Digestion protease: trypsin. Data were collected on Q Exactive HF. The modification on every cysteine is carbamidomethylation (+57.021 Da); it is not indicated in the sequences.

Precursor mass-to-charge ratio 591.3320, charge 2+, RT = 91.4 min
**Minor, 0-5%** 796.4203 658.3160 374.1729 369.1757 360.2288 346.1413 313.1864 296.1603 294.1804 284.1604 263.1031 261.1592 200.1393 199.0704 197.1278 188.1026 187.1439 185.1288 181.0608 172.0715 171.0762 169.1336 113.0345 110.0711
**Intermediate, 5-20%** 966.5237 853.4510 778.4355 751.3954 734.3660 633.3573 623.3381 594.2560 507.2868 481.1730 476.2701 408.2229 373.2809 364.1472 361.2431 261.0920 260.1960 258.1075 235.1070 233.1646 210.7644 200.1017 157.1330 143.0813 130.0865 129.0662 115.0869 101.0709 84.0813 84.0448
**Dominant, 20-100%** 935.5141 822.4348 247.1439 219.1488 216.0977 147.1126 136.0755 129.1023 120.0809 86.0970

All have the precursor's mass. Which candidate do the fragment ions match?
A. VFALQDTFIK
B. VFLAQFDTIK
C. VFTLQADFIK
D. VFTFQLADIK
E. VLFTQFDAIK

Option: B; peptide: VFLAQFDTIK. Count the b and y ions that match: 6 for A, 10 for B, 4 for C, 4 for D and 4 for E.

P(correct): 99%
Identified fragments: Q-NH3 immonium 84.0448, K-NH3 immonium 84.0813, L/I immonium 86.0970, Q immonium 101.0709, F immonium 120.0809, y1-H2O 129.1023, y1-NH3 130.0865, y1 147.1126, internal LA-CO 157.1330, internal LA 185.1288, internal AQ 200.1017, a2 219.1488, internal FL-CO 233.1646, internal FD-CO 235.1070, b2 247.1439, y2 260.1960, internal FL 261.1592, internal FD 263.1031, internal LAQ 313.1864, internal FDT-H2O 346.1413, b3 360.2288, y3 361.2431, internal FDT 364.1472, y4 476.2701, y5 623.3381, y6-NH3 734.3660, y6 751.3954, y7 822.4348, y8 935.5141